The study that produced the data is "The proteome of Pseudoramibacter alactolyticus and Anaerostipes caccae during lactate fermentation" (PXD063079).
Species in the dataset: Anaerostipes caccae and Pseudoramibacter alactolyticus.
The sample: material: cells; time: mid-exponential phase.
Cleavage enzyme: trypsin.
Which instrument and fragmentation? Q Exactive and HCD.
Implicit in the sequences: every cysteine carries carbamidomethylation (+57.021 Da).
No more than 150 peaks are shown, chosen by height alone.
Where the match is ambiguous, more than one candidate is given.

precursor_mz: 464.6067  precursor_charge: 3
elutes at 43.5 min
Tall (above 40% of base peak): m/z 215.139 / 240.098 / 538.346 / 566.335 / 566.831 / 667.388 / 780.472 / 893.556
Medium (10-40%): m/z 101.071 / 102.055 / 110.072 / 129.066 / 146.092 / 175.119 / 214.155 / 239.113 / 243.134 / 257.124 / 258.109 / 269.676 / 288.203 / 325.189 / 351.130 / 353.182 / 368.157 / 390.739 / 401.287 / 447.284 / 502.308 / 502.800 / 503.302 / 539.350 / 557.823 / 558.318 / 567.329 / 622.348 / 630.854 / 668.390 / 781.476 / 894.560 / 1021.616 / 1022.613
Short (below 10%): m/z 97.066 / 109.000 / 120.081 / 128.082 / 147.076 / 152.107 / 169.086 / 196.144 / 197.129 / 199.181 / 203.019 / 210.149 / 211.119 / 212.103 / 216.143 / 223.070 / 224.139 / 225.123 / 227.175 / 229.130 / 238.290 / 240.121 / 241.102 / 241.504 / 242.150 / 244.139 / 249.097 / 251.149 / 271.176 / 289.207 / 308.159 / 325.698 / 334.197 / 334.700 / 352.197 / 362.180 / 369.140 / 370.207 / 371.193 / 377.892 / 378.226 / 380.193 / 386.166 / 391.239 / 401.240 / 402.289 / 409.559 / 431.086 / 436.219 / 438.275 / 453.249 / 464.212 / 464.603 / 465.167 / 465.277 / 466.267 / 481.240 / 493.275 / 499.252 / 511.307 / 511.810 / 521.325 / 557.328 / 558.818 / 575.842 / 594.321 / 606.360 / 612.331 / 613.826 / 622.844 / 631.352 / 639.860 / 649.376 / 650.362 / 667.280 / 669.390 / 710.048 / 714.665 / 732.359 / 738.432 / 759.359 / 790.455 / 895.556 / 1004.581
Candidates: {"LEQQIIEHLLR": 0.99}
Mods: none; Monoisotopic mass: 1390.7932 Da; Cleavages seen: 10 of 10; From protein: ATP-dependent 6-phosphofructokinase (pfkA, B0MAK6); Species: Anaerostipes caccae; Observed mass: 1390.798 Da; Stretches of unproven order: none
Annotated peaks: {"101.07": "imm Q", "102.06": "imm E", "110.07": "imm H", "175.12": "y1", "199.18": "int II-CO", "214.16": "int QI-CO", "215.14": "a2", "216.14": "a2+i", "225.12": "b2-H2O", "227.18": "int II", "229.13": "int QQ-CO", "240.10": "int EQ-H2O", "241.10": "int EQ-H2O+i", "242.15": "int QI", "243.13": "b2", "244.14": "b2+i", "251.15": "int HL", "257.12": "int QQ", "258.11": "int EQ", "269.68": "y4^2", "271.18": "y2-NH3", "288.20": "y2", "289.21": "y2+i", "325.19": "y5-H2O^2", "334.20": "y5^2", "334.70": "y5^2+i", "353.18": "b3-H2O", "362.18": "int IEH-H2O", "368.16": "int EQQ-H2O", "370.21": "int QQI", "371.19": "b3", "380.19": "int IEH", "386.17": "int EQQ", "390.74": "y6^2", "391.24": "y6^2+i", "401.29": "y3", "402.29": "y3+i", "438.28": "y7-H2O^2", "447.28": "y7^2", "464.60": "precursor^3", "481.24": "b4-H2O", "493.28": "int IIEH", "499.25": "b4", "502.31": "y8-H2O^2", "502.80": "y8-NH3^2", "503.30": "y8-NH3^2+i", "511.31": "y8^2", "511.81": "y8^2+i", "538.35": "y4", "539.35": "y4+i", "566.34": "y9-H2O^2", "566.83": "y9-NH3^2", "567.33": "y9-NH3^2+i", "594.32": "b5-H2O", "612.33": "b5", "630.85": "y10-H2O^2", "631.35": "y10-H2O^2+i", "639.86": "y10^2", "649.38": "y5-H2O", "650.36": "y5-NH3", "667.39": "y5", "668.39": "y5+i", "669.39": "y5+2i", "780.47": "y6", "781.48": "y6+i", "893.56": "y7", "894.56": "y7+i", "895.56": "y7+2i", "1004.58": "y8-NH3", "1021.62": "y8", "1022.61": "y8+i"}